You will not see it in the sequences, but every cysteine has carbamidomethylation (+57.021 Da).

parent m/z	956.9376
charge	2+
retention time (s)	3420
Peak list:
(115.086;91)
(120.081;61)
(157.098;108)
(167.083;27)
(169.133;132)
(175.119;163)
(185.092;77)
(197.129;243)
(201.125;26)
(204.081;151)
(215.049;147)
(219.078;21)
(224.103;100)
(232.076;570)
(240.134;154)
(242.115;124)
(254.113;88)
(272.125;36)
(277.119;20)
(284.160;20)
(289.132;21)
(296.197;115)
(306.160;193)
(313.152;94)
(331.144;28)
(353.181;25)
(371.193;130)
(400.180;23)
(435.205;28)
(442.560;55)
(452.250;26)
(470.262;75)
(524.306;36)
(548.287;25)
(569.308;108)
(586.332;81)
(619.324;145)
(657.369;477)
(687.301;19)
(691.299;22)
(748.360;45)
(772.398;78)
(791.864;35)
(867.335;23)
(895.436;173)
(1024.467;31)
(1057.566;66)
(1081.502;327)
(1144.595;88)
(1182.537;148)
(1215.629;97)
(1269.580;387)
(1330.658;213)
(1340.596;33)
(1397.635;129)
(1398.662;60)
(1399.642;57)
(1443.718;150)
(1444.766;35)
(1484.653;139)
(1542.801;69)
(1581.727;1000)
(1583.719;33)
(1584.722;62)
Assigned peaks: no ion series assigned
Matches: no confident match
Neutral mass: 1911.861 Da
A peptide near this m/z would explain some peaks: ACVPSGASTGEFEALEMR [z=2] - y1 175.12, b2 232.08, y2 306.16, b3 331.14, y3 435.21, y4 548.29, y5 619.32, y7 895.44, y9 1081.50, y11 1269.58, y13 1397.64, y15 1581.73

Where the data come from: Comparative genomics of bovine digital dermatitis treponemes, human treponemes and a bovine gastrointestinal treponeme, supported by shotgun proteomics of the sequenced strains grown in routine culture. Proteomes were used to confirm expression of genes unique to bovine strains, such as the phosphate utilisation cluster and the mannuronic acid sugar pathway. Conditions of this sample: organism: Treponema sp. T19; material: cell pellet. Cleavage enzyme: trypsin. The measurements were made on Q Exactive.